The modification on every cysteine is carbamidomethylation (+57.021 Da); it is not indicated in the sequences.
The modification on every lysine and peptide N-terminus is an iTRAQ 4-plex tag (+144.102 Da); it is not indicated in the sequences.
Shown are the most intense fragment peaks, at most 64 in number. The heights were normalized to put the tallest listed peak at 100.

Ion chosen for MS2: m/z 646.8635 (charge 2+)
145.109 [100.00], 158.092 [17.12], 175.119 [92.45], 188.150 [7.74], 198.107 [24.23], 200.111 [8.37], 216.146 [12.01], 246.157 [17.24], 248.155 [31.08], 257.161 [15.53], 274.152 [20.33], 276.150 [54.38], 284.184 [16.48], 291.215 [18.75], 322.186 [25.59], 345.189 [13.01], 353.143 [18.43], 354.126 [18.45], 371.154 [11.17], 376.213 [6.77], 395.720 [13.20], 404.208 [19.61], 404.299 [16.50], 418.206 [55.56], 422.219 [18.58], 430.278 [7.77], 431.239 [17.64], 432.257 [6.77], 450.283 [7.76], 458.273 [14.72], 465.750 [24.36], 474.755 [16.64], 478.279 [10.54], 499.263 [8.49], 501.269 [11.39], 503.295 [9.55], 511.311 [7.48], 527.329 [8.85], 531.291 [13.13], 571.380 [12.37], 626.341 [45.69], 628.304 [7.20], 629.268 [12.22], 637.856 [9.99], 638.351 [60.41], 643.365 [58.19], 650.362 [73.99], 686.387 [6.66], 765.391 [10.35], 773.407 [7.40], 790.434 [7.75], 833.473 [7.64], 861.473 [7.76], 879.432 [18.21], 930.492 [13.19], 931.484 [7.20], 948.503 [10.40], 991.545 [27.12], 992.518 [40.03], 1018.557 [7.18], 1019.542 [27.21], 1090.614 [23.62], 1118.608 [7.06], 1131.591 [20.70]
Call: RLNDFASAVR
Confidence: almost certain, 99%
Modifications: only the fixed ones
Formula: C53[13C]3H93N18[15N]O16
Calculated mass: 1291.7119 Da
Intensity explained: 59%
From protein: Cytochrome c oxidase subunit 5A, mitochondrial (Cox5a, P12787)
Position in protein: 94-103
Precursor neutral mass: 1291.712 Da
Order not fixed by the main ion series: none
Annotation:
145.109 [100.00] [tag ion], 158.092 [17.12] [y1-NH3], 175.119 [92.45] [y1], 188.150 [7.74] [unknown], 198.107 [24.23] [unknown], 200.111 [8.37] [unknown], 216.146 [12.01] [unknown], 246.157 [17.24] [unknown], 248.155 [31.08] [unknown], 257.161 [15.53] [y2-NH3], 274.152 [20.33] [unknown], 276.150 [54.38] [unknown], 284.184 [16.48] [unknown], 291.215 [18.75] [unknown], 322.186 [25.59] [unknown], 345.189 [13.01] [unknown], 353.143 [18.43] [unknown], 354.126 [18.45] [unknown], 371.154 [11.17] [unknown], 376.213 [6.77] [unknown], 395.720 [13.20] [b5++], 404.208 [19.61] [unknown], 404.299 [16.50] [unknown], 418.206 [55.56] [unknown], 422.219 [18.58] [unknown], 430.278 [7.77] [unknown], 431.239 [17.64] [b6++], 432.257 [6.77] [y4], 450.283 [7.76] [unknown], 458.273 [14.72] [unknown], 465.750 [24.36] [b7-H2O++], 474.755 [16.64] [b7++], 478.279 [10.54] [unknown], 499.263 [8.49] [unknown], 501.269 [11.39] [b8-H2O++], 503.295 [9.55] [y5], 511.311 [7.48] [b3-NH3], 527.329 [8.85] [unknown], 531.291 [13.13] [unknown], 571.380 [12.37] [unknown], 626.341 [45.69] [b4-NH3], 628.304 [7.20] [unknown], 629.268 [12.22] [unknown], 637.856 [9.99] [prec-H2O++], 638.351 [60.41] [prec-NH3++], 643.365 [58.19] [b4], 650.362 [73.99] [y6], 686.387 [6.66] [unknown], 765.391 [10.35] [y7], 773.407 [7.40] [b5-NH3], 790.434 [7.75] [b5], 833.473 [7.64] [a6], 861.473 [7.76] [b6], 879.432 [18.21] [y8], 930.492 [13.19] [b7-H2O], 931.484 [7.20] [b7-NH3], 948.503 [10.40] [b7], 991.545 [27.12] [a8], 992.518 [40.03] [y9], 1018.557 [7.18] [unknown], 1019.542 [27.21] [b8], 1090.614 [23.62] [a9], 1118.608 [7.06] [b9], 1131.591 [20.70] [unknown]

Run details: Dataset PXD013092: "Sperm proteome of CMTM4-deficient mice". The sample was prepared from Mus musculus. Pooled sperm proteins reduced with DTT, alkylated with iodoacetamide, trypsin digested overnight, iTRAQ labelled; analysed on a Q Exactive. Conditions of this sample: material: sperm; itraq mix: Cmtm4 knockout and wild type. Digestion protease: trypsin. Acquisition instrument: Q Exactive.